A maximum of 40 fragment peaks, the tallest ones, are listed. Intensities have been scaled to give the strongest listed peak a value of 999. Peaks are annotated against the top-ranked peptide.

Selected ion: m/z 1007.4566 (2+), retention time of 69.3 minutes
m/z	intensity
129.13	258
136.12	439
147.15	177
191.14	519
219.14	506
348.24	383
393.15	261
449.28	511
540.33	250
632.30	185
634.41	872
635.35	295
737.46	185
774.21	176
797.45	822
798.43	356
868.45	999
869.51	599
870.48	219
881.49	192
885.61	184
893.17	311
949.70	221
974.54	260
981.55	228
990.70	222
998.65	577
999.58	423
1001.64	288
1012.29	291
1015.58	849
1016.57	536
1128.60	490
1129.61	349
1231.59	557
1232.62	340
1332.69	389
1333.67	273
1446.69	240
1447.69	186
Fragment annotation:
147.15,y1 +K
449.28,y5
634.41,y7 +GQ
797.45,y8 +Y
868.45,y9 +A
1015.58,y10 +F
1128.60,y11 +L
1231.59,y12 +C
1332.69,y13 +T
1446.69,y14 +N
219.14,b2 +AF
129.13,y1-18
981.55,b9-18
191.14,a2
540.33,a5
348.24,y4 or b3
998.65,prec-18^2
136.12,immonium Y
635.35,y7 M+1
798.43,y8 M+1
869.51,y9 M+1
1016.57,y10 M+1
1129.61,y11 M+1
1232.62,y12 M+1
1333.67,y13 M+1
1447.69,y14 M+1
Plausible peptides: {"AFEGYNTCLFAYGQTGSGK": "confident"}
Modifications: none
Precursor mass error: +2.4 ppm
Matched intensity: 78%
Backbone bonds with an ion: 11 of 18
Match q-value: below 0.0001
Source protein: Kinesin-like protein KIF14 (Kif14, L0N7N1)
Residues: 470-488
Precursor neutral mass: 2012.899 Da
Order not shown by the fragments: A1-F2, E3-Y5, G13-Q14, T15-G18

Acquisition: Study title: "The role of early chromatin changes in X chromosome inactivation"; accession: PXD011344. Organism of origin: Mus musculus. Conditions of this sample: strain: TX1072 female embryonic stem cell line or derived clone; material: embryonic stem cell nuclear extract; extract: anti-FLAG immunoprecipitation, on-bead digest. Protease used: trypsin. The instrument in this experiment was Orbitrap Fusion; ions were fragmented by HCD. Expect fragment mass errors of up to 0.5 m/z.